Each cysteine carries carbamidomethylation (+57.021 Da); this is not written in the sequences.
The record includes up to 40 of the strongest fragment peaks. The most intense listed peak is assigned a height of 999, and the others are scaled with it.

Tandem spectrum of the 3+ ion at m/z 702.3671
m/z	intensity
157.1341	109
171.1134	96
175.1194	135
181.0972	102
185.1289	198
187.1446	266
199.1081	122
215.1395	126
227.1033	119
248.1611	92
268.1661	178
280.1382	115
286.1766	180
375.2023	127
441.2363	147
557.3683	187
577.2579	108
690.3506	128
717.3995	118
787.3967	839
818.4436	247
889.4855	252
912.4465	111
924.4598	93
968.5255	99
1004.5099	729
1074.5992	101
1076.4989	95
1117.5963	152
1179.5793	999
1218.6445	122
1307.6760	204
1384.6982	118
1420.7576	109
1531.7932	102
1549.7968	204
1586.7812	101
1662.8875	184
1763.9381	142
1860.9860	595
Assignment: (ac)-TTPTIELKPSAHPLSDAER
Confidence: 99%
Alternatives: none
Source protein: Branched-chain-amino-acid aminotransferase (ilvE, A0ABY3YZ66) | Position in protein: 2-20 | Protein's organism: Streptomyces rimosus
Assignments: int TP-CO 171.11; y1 175.12; int TP-H2O 181.10; int TI-CO 187.14; int TP 199.11; int TI 215.14; b2-H2O 227.10; y3 375.20; int PTIE 441.24; y5 577.26; y6 690.35; y7 787.40; y8 924.46; y11 1179.58; y12 1307.68; y13 1420.76; y14-H2O 1531.79; y14 1549.80; y15 1662.89; y16 1763.94; y17 1860.99

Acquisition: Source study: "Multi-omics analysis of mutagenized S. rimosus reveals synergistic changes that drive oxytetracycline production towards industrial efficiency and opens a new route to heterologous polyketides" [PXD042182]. Sampled organism(s): Streptomyces rimosus subsp. rimosus. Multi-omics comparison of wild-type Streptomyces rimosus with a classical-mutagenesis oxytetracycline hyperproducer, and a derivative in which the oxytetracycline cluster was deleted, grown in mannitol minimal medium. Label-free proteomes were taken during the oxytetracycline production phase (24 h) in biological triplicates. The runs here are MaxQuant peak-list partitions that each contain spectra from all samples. Sample conditions: material: cells. Protease: trypsin. Tandem mass spectra were obtained on Q Exactive HF. The peak lists were processed by MaxQuant, which moves fragments of known charge to their 1+ m/z.